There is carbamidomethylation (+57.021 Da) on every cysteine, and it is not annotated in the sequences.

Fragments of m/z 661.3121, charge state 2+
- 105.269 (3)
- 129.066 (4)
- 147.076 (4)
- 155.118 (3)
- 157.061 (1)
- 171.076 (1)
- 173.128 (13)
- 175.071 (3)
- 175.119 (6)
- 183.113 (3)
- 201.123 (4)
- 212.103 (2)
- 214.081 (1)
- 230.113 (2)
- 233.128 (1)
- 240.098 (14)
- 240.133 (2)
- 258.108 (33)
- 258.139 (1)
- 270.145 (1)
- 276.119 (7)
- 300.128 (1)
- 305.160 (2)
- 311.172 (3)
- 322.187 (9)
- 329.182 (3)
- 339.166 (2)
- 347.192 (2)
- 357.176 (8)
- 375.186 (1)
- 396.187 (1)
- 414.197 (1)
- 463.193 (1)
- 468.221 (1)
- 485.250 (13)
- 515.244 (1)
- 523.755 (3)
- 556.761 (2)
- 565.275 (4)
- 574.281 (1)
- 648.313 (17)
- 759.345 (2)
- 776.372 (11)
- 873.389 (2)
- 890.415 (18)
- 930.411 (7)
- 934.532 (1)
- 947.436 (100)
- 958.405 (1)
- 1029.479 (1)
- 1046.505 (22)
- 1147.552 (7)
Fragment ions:
m/z 175.119: y1
m/z 322.187: y2
m/z 485.250: y3
m/z 648.313: y4
m/z 776.372: y5
m/z 890.415: y6
m/z 947.436: y7
m/z 1046.505: y8
m/z 523.755: y8²⁺
m/z 1147.552: y9
m/z 574.281: y9²⁺
m/z 175.071: b2
m/z 276.119: b3
m/z 375.186: b4
m/z 305.160: y2-NH3
m/z 468.221: y3-NH3
m/z 759.345: y5-NH3
m/z 873.389: y6-NH3
m/z 930.411: y7-NH3
m/z 1029.479: y8-NH3
m/z 515.244: y8-NH3²⁺
m/z 565.275: y9-H2O²⁺
m/z 157.061: b2-H2O
m/z 258.108: b3-H2O
m/z 357.176: b4-H2O
m/z 414.197: b5-H2O
m/z 147.076: a2
m/z 347.192: a4
m/z 173.128: internal TV-CO
m/z 183.113: internal TV-H2O
m/z 201.123: internal TV
m/z 300.128: internal GNQ
m/z 463.193: internal GNQY
ID: SSTVGNQYYFR
Certainty: 0.99
PTMs: none | Calculated monoisotopic mass: 1320.6099 Da | Precursor mass error: -0.2 ppm | Matched intensity: 87% | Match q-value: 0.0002 | Measured neutral mass: 1320.610 Da | Order taken from the database: none

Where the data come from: Sample details: run type: standard; material: synthetic tryptic peptide pool. Recorded with HCD fragmentation (instrument: Orbitrap Fusion ETD). The peptides are synthetic standards.